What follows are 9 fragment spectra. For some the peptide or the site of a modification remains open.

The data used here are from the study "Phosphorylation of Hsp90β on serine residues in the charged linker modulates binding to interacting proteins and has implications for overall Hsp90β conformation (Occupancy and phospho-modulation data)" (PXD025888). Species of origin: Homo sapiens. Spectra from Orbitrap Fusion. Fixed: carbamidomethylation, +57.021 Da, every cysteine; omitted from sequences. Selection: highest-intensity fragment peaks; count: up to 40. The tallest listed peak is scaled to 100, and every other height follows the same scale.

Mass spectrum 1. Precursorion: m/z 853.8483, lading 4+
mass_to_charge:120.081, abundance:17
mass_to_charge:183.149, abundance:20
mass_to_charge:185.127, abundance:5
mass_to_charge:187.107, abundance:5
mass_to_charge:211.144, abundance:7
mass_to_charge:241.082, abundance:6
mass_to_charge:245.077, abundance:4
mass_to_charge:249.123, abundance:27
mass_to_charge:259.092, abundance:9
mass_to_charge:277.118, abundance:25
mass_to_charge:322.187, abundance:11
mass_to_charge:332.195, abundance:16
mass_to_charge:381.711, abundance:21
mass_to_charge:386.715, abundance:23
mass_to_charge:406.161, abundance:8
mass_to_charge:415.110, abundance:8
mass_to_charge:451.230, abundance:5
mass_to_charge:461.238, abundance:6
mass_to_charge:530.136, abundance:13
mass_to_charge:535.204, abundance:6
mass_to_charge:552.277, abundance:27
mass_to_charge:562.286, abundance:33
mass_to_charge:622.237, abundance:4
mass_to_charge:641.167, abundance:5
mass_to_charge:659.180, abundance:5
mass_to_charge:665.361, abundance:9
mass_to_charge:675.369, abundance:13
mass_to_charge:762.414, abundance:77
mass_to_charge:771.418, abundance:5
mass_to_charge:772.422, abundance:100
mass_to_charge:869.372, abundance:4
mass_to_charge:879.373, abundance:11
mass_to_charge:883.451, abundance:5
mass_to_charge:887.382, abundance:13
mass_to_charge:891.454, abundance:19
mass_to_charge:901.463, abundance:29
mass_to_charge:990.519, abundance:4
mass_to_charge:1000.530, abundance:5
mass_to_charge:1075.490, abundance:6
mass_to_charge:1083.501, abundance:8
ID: FEEESK[+8.0142]EPVADEEEEDS[+79.9663]DDDVEPITEFR[+10.0083]
Estimated confidence: 98%
Modifications: a heavy SILAC label on K6, phosphorylation on S17 and a heavy SILAC label on R28
Matched intensity: 63%
Fragment ions: {"120.081": "imm. F", "183.149": "internal-PI-28", "185.127": "y1", "211.144": "internal-PI", "241.082": "internal-EE-18", "245.077": "internal-DE", "249.123": "a2", "259.092": "internal-EE", "277.118": "b2", "332.195": "y2", "386.715": "y6^2", "406.161": "b3", "461.238": "y3", "535.204": "b4", "562.286": "y4", "622.237": "b5", "675.369": "y5", "772.422": "y6", "869.372": "b7-18", "883.451": "y7-18", "887.382": "b7", "901.463": "y7", "1000.530": "y8", "1083.501": "b9"}

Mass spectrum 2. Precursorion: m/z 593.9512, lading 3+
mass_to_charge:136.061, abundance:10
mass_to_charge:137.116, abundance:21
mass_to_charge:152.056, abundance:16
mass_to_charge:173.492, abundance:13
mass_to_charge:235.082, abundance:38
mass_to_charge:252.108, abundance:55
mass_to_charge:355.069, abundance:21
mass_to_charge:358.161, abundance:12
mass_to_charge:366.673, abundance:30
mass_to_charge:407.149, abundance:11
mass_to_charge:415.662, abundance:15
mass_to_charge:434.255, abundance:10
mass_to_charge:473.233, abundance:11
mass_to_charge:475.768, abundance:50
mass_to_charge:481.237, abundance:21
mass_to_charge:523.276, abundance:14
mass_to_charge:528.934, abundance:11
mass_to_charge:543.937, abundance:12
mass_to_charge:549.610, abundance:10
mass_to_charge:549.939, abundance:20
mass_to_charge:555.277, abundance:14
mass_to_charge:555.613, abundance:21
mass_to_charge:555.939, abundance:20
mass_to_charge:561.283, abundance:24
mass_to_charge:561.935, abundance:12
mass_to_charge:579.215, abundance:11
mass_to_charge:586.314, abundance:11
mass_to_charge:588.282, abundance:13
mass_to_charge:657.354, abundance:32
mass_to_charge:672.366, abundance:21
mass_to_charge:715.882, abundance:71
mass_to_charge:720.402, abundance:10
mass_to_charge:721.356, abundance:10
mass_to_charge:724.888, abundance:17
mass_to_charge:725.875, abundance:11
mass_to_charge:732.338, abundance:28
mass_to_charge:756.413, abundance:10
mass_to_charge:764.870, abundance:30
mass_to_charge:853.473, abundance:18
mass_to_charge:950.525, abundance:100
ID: NHSGS[+79.9663]R[+10.0083]TPPVALNSSR[+10.0083]
Estimated confidence: 65%
Next best: NHSGSR[+10.0083]T[+79.9663]PPVALNSSR[+10.0083] (confidence 30%)
The doubt is over which residue is modified.
Fragment ions for the first candidate: {"235.082": "b2-17", "252.108": "b2", "366.673": "b7-98^2", "407.149": "b7-17^2", "415.662": "b7^2", "473.233": "y4", "475.768": "y9^2", "481.237": "y13^3", "555.939": "y15^3", "586.314": "y5", "657.354": "y6", "672.366": "y13-98^2", "715.882": "y14-98^2", "721.356": "y13^2", "732.338": "b7-98", "764.870": "y14^2", "853.473": "y8", "950.525": "y9"}

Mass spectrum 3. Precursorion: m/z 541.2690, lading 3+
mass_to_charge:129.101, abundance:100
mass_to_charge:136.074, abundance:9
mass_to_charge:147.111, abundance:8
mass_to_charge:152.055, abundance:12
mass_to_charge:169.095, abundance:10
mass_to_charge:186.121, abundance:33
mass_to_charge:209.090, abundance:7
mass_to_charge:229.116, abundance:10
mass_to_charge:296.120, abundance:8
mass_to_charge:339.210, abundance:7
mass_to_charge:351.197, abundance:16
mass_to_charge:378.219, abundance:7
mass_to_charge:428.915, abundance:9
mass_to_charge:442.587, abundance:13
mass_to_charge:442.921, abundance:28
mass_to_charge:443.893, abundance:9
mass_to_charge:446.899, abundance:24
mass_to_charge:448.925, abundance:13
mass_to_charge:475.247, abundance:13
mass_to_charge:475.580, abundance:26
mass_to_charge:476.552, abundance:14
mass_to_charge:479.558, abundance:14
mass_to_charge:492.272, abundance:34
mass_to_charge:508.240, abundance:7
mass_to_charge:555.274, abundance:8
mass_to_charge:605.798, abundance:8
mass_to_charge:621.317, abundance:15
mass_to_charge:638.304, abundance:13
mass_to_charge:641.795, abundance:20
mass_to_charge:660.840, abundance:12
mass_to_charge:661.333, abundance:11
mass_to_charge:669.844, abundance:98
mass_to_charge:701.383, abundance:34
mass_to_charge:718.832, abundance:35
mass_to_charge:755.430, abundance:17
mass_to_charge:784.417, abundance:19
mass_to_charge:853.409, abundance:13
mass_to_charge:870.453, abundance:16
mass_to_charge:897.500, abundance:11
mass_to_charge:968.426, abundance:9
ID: GKPSEQLT[+79.9663]PTRAEK
Estimated confidence: 98%
Modifications: phosphorylation on T8
Matched intensity: 54%
Fragment ions: {"129.101": "y1-18", "147.111": "y1", "169.095": "b2-17", "186.121": "b2", "351.197": "y6^2", "479.558": "y12^3", "555.274": "internal-PSEQL", "621.317": "y11-98^2", "638.304": "b11^2", "669.844": "y12-98^2", "701.383": "y6", "718.832": "y12^2", "784.417": "y7-98", "897.500": "y8-98"}

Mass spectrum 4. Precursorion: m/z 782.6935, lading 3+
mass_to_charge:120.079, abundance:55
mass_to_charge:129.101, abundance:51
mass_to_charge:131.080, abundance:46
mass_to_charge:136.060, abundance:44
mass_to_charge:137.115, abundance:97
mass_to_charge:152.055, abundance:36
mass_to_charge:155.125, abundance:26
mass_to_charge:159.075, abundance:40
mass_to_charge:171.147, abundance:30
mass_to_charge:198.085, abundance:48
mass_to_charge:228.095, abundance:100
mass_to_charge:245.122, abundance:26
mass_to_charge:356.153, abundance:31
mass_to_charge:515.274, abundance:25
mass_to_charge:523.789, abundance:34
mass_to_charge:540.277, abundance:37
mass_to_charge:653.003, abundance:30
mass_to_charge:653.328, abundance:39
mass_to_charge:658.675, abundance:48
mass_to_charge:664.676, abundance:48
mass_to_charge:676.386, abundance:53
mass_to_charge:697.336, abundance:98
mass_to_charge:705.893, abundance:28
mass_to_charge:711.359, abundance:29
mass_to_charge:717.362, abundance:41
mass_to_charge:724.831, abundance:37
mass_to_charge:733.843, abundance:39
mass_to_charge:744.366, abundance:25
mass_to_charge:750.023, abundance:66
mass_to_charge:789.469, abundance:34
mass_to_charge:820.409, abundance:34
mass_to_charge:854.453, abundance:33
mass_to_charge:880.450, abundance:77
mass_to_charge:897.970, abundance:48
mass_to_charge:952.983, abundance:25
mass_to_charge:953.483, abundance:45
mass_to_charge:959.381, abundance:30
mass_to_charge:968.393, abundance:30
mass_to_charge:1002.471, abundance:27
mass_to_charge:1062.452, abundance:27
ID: SAS[+79.9663]QSS[+79.9663]LDK[+8.0142]LDQELK[+8.0142]EQQK[+8.0142]
Estimated confidence: 70%
Next best: S[+79.9663]ASQSS[+79.9663]LDK[+8.0142]LDQELK[+8.0142]EQQK[+8.0142] (confidence 15%); SAS[+79.9663]QS[+79.9663]SLDK[+8.0142]LDQELK[+8.0142]EQQK[+8.0142] (confidence 5%)
The doubt is over which residue is modified.
Fragment ions for the first candidate: {"131.080": "a2", "137.115": "y1-18", "155.125": "y1", "159.075": "b2", "228.095": "b3-98", "356.153": "b4-98", "515.274": "y8-17^2", "523.789": "y8^2", "540.277": "y4", "676.386": "y5", "705.893": "y11^2", "750.023": "parent-98^3", "789.469": "y6", "854.453": "y14-98^2", "897.970": "y15-98^2", "968.393": "b16^2", "1002.471": "y16-17^2"}

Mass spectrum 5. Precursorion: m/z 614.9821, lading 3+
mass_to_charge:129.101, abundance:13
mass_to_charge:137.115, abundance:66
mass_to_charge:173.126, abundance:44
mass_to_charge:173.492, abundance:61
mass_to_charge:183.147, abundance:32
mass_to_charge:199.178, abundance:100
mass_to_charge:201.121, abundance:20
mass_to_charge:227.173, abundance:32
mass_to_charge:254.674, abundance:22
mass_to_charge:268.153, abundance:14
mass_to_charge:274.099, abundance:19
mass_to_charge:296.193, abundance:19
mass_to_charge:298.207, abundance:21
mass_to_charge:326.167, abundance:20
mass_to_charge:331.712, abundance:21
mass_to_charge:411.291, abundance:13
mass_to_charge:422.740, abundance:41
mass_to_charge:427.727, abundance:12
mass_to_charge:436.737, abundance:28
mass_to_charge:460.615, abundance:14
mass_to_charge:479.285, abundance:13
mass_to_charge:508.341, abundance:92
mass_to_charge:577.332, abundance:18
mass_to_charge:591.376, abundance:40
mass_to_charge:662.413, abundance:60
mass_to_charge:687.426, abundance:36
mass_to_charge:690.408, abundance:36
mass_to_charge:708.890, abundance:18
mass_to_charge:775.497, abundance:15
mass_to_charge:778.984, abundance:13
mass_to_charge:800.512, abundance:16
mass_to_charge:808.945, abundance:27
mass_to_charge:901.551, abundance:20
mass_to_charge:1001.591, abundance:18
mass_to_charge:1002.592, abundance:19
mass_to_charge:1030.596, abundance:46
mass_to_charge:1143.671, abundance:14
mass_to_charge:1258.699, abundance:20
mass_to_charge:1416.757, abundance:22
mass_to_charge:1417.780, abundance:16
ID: K[+8.0142]MPLDLS[+79.9663]PLAT[+79.9663]PIIR[+10.0083]
Estimated confidence: 99%
Modifications: a heavy SILAC label on K1, phosphorylation on S7, phosphorylation on T11 and a heavy SILAC label on R15
Matched intensity: 31%
Fragment ions: {"254.674": "y4^2", "268.153": "b2", "296.193": "y5-98^2", "298.207": "y2", "326.167": "internal-PLD", "331.712": "y6-98^2", "411.291": "y3", "436.737": "b8-98^2", "508.341": "y4", "591.376": "y5-98", "662.413": "y6-98", "775.497": "y7-98"}

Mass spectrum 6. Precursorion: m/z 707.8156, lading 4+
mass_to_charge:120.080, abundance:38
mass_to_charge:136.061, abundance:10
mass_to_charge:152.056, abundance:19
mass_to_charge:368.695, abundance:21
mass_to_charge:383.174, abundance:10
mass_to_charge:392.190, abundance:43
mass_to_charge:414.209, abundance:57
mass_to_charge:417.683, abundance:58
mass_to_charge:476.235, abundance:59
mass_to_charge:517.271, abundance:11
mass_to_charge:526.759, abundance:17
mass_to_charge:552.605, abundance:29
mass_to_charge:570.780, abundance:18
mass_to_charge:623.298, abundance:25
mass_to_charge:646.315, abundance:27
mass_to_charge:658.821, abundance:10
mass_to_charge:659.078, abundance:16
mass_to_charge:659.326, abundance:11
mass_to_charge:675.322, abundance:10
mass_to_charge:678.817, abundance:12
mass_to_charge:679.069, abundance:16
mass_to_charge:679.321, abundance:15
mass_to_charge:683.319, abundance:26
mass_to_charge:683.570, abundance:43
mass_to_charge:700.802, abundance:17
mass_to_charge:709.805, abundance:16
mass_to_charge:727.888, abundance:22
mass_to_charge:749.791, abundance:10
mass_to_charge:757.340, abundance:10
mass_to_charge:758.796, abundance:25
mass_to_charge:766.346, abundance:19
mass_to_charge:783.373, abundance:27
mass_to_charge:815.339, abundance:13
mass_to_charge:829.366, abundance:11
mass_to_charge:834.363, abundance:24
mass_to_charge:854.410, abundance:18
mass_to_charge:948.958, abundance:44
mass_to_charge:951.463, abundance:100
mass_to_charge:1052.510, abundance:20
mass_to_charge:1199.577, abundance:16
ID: unknown

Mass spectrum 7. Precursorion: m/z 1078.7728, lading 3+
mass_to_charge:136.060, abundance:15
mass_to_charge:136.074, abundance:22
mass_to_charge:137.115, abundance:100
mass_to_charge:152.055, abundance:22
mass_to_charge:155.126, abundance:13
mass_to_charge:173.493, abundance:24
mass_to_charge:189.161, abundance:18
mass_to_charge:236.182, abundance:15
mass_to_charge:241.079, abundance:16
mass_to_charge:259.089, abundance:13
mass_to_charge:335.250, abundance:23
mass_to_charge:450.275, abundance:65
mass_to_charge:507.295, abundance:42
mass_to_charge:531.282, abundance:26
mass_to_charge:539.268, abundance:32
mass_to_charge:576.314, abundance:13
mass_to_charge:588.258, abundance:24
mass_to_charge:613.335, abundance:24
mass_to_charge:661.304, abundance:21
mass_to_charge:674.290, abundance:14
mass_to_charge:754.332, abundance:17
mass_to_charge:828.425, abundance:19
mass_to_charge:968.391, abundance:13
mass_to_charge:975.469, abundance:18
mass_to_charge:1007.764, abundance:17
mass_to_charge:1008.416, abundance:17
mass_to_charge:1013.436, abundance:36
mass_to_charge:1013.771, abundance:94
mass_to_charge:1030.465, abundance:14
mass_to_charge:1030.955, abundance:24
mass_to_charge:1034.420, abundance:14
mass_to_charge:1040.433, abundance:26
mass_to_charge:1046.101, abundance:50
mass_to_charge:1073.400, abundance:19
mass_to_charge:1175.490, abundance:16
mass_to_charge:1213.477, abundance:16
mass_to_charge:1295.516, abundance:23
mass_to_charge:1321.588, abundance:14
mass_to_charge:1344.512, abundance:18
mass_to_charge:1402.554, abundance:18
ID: no confident match

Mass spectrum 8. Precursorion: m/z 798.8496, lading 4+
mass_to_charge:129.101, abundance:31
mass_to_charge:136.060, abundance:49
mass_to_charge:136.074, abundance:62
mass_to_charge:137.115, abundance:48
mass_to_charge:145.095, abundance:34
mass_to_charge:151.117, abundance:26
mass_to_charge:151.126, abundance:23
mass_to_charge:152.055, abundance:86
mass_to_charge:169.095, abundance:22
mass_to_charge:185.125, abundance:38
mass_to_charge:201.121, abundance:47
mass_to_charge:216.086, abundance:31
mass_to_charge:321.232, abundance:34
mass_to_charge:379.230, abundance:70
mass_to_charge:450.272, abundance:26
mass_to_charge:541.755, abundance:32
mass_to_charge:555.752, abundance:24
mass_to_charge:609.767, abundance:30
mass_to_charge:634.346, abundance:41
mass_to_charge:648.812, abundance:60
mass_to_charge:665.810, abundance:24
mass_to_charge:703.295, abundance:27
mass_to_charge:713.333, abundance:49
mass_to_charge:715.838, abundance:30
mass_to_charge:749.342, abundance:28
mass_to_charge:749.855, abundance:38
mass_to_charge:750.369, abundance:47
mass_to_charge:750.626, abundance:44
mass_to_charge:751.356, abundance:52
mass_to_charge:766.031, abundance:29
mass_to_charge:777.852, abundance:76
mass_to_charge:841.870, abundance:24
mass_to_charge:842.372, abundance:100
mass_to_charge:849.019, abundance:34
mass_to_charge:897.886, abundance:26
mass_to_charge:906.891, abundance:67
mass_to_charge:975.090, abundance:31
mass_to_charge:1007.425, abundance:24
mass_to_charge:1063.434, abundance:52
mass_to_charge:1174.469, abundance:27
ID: no reliable match

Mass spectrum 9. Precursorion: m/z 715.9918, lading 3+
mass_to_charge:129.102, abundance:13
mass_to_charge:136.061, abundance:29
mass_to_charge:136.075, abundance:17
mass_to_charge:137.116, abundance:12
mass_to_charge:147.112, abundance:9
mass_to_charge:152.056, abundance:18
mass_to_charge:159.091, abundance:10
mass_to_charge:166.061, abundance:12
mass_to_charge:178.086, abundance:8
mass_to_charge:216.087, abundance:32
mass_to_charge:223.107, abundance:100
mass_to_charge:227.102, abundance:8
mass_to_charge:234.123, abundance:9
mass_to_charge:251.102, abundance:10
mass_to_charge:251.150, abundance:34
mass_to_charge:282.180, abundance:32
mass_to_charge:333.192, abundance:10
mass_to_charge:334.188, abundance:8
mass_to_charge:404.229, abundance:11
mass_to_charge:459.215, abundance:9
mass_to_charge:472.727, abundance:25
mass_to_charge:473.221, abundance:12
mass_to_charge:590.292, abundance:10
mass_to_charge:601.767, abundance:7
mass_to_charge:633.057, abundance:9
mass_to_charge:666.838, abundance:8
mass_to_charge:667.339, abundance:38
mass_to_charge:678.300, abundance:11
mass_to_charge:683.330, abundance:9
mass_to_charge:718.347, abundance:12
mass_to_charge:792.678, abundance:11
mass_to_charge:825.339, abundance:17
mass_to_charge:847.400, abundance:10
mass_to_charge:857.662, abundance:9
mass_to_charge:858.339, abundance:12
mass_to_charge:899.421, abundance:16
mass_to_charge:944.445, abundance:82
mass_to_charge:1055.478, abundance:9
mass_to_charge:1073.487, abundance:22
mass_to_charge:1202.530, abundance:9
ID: IHT[+79.9663]GDKNVQEPEQGEAWK
Estimated confidence: 99%
Modifications: phosphorylation on T3
Matched intensity: 46%
Fragment ions: {"129.102": "y1-18", "147.112": "y1", "159.091": "imm. W", "227.102": "internal-EP", "251.150": "b2", "333.192": "y2", "334.188": "b3-98", "404.229": "y3", "472.727": "y8^2", "473.221": "b8^2", "590.292": "y5", "601.767": "b10^2", "678.300": "y17^3", "683.330": "parent-98^3", "718.347": "y6", "847.400": "y7", "899.421": "y16-98^2", "944.445": "y8", "1055.478": "b9-18", "1073.487": "b9", "1202.530": "b10"}